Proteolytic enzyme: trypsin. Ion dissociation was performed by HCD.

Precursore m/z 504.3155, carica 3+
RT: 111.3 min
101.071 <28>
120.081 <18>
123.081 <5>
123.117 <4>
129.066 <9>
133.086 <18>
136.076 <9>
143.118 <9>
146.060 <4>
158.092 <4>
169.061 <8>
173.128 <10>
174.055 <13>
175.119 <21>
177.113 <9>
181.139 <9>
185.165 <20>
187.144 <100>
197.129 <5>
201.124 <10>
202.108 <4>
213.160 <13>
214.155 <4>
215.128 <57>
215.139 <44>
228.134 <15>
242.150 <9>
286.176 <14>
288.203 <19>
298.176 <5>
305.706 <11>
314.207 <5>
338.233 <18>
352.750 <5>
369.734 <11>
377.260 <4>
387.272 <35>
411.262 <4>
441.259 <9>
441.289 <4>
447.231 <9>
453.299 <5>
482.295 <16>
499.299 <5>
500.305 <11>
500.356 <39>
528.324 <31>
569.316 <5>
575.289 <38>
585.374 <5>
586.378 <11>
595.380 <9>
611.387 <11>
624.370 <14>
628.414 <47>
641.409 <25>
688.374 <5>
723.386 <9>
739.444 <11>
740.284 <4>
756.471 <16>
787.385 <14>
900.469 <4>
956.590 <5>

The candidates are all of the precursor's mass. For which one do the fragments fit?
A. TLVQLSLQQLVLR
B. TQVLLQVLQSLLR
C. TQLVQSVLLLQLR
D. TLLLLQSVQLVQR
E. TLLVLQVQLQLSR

Candidate A.

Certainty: high
Assignments: 175.12 = y1; 288.20 = y2; 387.27 = y3; 500.36 = y4; 628.41 = y5; 756.47 = y6; 956.59 = y8; 215.14 = b2; 314.21 = b3; 158.09 = y1-NH3; 611.39 = y5-NH3; 739.44 = y6-NH3; 197.13 = b2-H2O; 624.37 = b6-H2O; 187.14 = a2; 101.07 = Imm-Q